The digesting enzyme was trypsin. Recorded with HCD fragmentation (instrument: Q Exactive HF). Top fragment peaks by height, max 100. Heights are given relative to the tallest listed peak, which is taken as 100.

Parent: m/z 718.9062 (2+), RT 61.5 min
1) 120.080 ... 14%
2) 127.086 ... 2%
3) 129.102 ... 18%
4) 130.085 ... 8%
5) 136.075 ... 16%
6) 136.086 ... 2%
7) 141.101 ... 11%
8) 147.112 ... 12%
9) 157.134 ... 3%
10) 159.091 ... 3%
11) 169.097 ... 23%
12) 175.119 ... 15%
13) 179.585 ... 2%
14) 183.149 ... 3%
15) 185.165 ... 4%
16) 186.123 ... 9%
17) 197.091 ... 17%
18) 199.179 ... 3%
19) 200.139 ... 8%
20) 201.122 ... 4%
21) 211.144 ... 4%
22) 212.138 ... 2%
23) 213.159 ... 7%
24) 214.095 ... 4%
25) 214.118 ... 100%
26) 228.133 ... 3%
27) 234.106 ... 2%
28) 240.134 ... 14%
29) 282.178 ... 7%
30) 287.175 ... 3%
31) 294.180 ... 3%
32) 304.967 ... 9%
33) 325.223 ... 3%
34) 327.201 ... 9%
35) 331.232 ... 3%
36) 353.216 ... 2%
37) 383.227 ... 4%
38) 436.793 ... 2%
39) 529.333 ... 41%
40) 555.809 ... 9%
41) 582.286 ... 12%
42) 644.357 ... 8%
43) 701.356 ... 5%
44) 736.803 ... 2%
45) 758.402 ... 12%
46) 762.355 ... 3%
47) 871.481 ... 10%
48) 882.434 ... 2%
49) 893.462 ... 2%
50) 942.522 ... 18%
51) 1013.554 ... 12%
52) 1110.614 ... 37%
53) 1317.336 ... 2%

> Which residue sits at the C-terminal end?
K, that is, lysine.

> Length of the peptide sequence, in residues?
Length: 14 residues.

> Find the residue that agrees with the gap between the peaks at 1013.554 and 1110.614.
Gap: 97.060 | Match: proline (P) | Residue mass: 97.053

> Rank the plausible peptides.
- VNLPAALNDPTLAK [firm, 99%]

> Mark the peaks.
  129.10 y1-H2O
  130.09 y1-NH3
  141.10 internal-PA-CO
  147.11 y1
  169.10 internal-PA
  183.15 internal-LP-CO
  186.12 a2
  197.09 b2-NH3
  200.14 y2-H2O
  201.12 y2-NH3
  211.14 internal-LP
  214.12 b2
  228.13 internal-NL
  240.13 internal-PAA
  282.18 internal-LPA
  327.20 b3
  331.23 y3
  353.22 internal-LPAA
  383.23 internal-PTLA
  529.33 y5
  555.81 y11++
  582.29 internal-PAALND
  644.36 y6
  758.40 y7
  871.48 y8
  942.52 y9
  1013.55 y10
  1110.61 y11

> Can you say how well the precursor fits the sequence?
That is an error of -3.9 ppm, since the calculated m/z is 718.9090.

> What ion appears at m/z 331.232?
The peak at m/z 331.232 comes from y3, that is, the last 3 residues (LAK), charge 1+.

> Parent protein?
Vacuolar protein sorting-associated protein 54 (Vps54, Q5SPW0), residues 71 to 84.

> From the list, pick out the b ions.
b2 and b3.